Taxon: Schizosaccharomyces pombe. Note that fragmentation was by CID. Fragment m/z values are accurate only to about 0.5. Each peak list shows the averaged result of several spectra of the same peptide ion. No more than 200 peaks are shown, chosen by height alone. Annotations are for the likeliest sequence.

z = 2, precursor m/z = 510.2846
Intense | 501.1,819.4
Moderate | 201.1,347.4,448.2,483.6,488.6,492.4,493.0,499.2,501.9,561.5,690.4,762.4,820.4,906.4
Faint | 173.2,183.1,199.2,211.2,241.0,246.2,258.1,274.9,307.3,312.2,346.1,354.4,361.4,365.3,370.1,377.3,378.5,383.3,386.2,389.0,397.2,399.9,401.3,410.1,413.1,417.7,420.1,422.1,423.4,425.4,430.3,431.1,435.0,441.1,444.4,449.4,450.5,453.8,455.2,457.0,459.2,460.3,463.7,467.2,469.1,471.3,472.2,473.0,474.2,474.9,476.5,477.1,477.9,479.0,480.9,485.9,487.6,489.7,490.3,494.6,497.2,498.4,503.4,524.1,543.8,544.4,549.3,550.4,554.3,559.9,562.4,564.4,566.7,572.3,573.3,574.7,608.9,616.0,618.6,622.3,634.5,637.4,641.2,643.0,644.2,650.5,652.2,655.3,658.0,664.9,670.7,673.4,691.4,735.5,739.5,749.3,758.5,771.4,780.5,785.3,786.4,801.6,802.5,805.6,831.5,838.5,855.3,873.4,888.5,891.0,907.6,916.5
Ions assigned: a2 = 173.2, b2 = 201.1, y2 = 246.2, b3-18 = 312.2, y3 = 347.4, b4-18 = 441.1, y4 = 448.2, y4 iso1 = 449.4, b4 = 459.2, b4 iso1 = 460.3, p-18(2+) = 501.1, b5-18 = 554.3, y5 = 561.5, y5 iso1 = 562.4, b5 = 572.3, b5 iso1 = 573.3, b6-18 = 655.3, y6 = 690.4, y6 iso1 = 691.4, y7 = 819.4, y7 iso1 = 820.4, b8 = 873.4, y8-18 = 888.5, y8 = 906.4, y8 iso1 = 907.6
Proposed sequence: LSEEITTVK
Chance of being right: 99%
Chemical formula: C44H78N10O17; Bonds covered: 8 of 8; From protein: DNA mismatch repair protein msh2 (msh2, O74773)